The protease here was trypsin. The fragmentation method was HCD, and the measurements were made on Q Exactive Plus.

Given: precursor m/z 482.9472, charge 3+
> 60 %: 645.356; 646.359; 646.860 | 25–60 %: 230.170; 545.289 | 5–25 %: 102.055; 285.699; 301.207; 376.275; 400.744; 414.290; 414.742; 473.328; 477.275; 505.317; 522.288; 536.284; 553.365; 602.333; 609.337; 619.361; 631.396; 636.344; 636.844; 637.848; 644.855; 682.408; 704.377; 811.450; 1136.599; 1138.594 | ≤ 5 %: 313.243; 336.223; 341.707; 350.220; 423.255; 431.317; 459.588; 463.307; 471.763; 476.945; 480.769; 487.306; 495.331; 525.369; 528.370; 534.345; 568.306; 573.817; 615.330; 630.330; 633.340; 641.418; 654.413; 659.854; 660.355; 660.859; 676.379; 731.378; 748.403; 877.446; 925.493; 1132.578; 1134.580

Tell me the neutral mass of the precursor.
1445.820 Da, from (m/z − 1.00728) × 3.

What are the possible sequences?
[TMT6plex]-ALREENEK[TMT6plex] (very high)

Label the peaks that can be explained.
376.275: y1
505.317: y2
619.361: y3
748.403: y4
877.446: y5
573.817: y7(2+)
301.207: b1
414.290: b2
285.699: b3(2+)
350.220: b4(2+)
414.742: b5(2+)
471.763: b6(2+)
536.284: b7(2+)
487.306: y2-H2O
602.333: y3-NH3
731.378: y4-NH3
553.365: b3-NH3
682.408: b4-NH3
341.707: b4-NH3(2+)
811.450: b5-NH3
925.493: b6-NH3
476.945: precursor-H2O(3+)
477.275: precursor-NH3(3+)
102.055: immonium E
230.170: intact tag